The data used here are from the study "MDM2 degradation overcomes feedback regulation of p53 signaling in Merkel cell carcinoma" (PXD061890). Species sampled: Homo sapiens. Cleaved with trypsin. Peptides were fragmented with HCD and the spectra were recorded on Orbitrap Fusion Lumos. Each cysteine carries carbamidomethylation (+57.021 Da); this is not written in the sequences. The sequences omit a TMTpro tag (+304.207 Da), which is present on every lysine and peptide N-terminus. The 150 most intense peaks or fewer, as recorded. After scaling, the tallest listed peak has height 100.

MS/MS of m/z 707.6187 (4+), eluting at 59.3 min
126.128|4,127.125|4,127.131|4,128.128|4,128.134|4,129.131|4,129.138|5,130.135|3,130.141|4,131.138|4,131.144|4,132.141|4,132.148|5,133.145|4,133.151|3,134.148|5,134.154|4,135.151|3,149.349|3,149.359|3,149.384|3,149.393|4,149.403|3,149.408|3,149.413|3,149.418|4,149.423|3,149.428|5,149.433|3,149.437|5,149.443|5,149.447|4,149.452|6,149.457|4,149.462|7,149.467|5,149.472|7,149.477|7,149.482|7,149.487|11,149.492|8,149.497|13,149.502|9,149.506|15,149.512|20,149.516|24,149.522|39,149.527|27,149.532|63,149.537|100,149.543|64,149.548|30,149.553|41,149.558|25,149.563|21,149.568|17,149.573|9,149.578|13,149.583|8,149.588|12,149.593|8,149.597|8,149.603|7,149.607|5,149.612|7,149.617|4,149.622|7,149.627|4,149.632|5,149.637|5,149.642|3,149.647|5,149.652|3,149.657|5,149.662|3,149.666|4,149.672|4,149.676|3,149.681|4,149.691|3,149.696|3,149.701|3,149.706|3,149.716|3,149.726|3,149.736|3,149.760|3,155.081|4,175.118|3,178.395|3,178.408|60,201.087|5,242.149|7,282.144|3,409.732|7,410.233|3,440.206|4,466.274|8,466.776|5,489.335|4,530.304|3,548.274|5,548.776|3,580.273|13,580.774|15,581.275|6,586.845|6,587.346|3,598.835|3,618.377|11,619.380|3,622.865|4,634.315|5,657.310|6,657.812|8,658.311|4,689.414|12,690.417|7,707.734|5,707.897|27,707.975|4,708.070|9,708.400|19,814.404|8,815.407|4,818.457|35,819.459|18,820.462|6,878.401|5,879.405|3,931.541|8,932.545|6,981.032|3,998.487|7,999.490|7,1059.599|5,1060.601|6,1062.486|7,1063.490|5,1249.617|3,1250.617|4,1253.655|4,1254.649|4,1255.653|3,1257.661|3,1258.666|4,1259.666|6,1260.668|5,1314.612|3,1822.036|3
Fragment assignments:
y1+ +R 175.118
y5++ 282.144
y6+ +A 634.315
y8+ +PM[Oxidation] 878.401
y10+ +PS 1062.486
y11++ +P 580.273
y13++ +PG 657.310
b2+ +AL 489.335
b3+ +E 618.377
b4+ +A 689.414
b5+ +E 818.457
b6+ +L 931.541
b7+ +Q 1059.599
y8-CH4SO+ 814.404
y10-CH4SO+ 998.487
y11-CH4SO++ 548.274
y13-CH4SO+ 1249.617
reporter 126.128
reporter 127.125
reporter 127.131
reporter 128.128
reporter 128.134
reporter 129.131
reporter 129.138
reporter 130.135
reporter 130.141
reporter 131.138
reporter 131.144
reporter 132.141
reporter 132.148
reporter 133.145
reporter 133.151
reporter 134.148
reporter 134.154
reporter 135.151
y11-CH4SO++ M+1 548.776
y11++ M+1 580.774
y11++ M+2 581.275
b3+ M+1 619.380
y13++ M+1 657.812
y13++ M+2 658.311
b4+ M+1 690.417
y8-CH4SO+ M+1 815.407
b5+ M+1 819.459
b5+ M+2 820.462
y8+ M+1 879.405
b6+ M+1 932.545
y10-CH4SO+ M+1 999.490
b7+ M+1 1060.601
y10+ M+1 1063.490
y13-CH4SO+ M+1 1250.617
Putative peptide: ALEAELQLAAEAPGPPSPM[Oxidation]ASATER, very likely, 90%
Calculated mass: 2826.4394 Da; Explained intensity: 24%; Backbone bonds with an ion: 13 of 24; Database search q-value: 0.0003; Protein's organism: Homo sapiens; Precursor neutral mass: 2826.446 Da; Stretches of unproven order: A1-L2, L8-A12, P13-G14, P16-S17, P18-M19, S21-E24